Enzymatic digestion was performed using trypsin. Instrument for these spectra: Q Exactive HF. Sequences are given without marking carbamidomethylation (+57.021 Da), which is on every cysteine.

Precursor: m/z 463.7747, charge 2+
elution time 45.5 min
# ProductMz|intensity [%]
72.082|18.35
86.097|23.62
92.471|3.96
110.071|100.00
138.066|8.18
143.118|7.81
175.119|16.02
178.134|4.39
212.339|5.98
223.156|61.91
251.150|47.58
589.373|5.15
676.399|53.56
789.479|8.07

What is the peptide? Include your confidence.
#1 HLSTILSR - almost certain, 99%

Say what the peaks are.
86.097: Imm-L/I | 110.071: Imm-H | 175.119: y1 | 223.156: a2 | 251.150: b2 | 589.373: y5 | 676.399: y6 | 789.479: y7

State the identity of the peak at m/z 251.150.
The peak at m/z 251.150 belongs to b2, i.e. the first 2 residues (HL), charge 1+.

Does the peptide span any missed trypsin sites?
Count: 0.